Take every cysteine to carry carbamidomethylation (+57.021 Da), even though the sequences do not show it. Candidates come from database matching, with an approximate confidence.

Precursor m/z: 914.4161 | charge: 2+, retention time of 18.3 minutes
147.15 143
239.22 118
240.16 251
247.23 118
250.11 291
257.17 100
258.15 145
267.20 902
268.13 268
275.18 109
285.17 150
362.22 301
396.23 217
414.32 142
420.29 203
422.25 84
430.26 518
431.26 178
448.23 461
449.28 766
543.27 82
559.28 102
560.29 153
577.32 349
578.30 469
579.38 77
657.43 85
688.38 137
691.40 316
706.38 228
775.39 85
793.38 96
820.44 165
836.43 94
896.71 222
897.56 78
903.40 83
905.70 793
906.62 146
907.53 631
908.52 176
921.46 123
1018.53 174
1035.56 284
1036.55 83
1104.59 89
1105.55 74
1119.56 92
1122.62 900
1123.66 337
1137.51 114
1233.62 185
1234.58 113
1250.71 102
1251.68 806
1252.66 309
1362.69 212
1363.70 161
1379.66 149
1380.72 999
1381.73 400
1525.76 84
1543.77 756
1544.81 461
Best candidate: (fo)-QKYEESQSELESSQK (likely, 80%); alternatively QK(fo)YEESQSELESSQK (long shot, 10%)
The peaks do not settle the modification site.
Peak assignments (best match): y1 147.15, y2 275.18, y3 362.22, y4 449.28, y5 578.30, y6 691.40, y7 820.44, y8 907.53, y9 1035.56, y10 1122.62, y11 1251.68, y12 1380.72, y13 1543.77, y14++ 836.43, b2 285.17, b3 448.23, b4 577.32, b5 706.38, b6 793.38, b7 921.46, b9 1137.51, b10 1250.71, b11 1379.66, y2-NH3 258.15, y9-NH3 1018.53, y10-H2O 1104.59, b2-H2O 267.20, b3-H2O 430.26, b4-H2O 559.28, b5-H2O 688.38, b6-H2O 775.39, b7-H2O 903.40, b9-H2O 1119.56, a3 420.29, a2 or y2-H2O 257.17, b4-NH3 or y5-H2O 560.29, b10-NH3 or y11-H2O 1233.62, y12-H2O or b11-NH3 1362.69, y13-H2O or a13 1525.76, prec-H2O++ 905.70, y5 iso1 579.38, y8 iso1 908.52, y9 iso1 1036.55, y10 iso1 1123.66, y11 iso1 1252.66, y12 iso1 1381.73, y13 iso1 1544.81

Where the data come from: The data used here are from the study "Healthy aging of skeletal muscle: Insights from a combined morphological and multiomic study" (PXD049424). The sample material stems from Homo sapiens. Experimental condition: material: skeletal muscle biopsy; clinical group: healthy (no neuromuscular disorder); extract: whole tissue protein lysate, tryptic digest. For digestion, trypsin was used. The instrument in this experiment was Orbitrap Fusion Lumos; ions were fragmented by HCD. The fragment scans are low resolution (about ±0.5 m/z).